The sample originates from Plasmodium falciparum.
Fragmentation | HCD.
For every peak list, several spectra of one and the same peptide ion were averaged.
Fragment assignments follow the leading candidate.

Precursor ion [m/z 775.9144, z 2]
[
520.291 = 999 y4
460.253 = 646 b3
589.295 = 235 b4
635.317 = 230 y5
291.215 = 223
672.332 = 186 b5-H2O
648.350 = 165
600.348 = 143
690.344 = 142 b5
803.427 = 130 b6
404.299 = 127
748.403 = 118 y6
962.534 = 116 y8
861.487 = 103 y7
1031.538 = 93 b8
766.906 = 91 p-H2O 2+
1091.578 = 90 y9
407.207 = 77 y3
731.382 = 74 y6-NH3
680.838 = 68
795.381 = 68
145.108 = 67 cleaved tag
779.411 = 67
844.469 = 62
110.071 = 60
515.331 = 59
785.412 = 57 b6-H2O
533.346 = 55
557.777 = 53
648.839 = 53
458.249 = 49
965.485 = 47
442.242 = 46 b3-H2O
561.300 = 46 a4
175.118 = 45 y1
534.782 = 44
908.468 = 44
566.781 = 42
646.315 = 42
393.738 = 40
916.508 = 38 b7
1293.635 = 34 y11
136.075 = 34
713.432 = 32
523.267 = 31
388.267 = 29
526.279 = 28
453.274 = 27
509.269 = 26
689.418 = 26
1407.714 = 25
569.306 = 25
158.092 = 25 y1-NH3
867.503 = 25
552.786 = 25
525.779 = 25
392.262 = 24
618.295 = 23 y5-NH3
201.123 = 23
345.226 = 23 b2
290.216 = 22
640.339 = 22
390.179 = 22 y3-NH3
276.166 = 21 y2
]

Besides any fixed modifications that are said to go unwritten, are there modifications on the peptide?
Yes (an iTRAQ 4-plex tag on the N-terminus).

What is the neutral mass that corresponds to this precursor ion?
Take the m/z, subtract 1.00728, multiply what remains by 2, and you get 1549.814 Da.

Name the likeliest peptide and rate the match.
* (itraq4)-LSDETLIDIMTR: 0.99

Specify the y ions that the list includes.
y1, y2, y3, y4, y5, y6, y7, y8, y9 and y11.

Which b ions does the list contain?
b2, b3, b4, b5, b6, b7 and b8.

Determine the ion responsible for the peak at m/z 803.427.
It is b6 at m/z 803.427: the first 6 residues (LSDETL), charge 1+.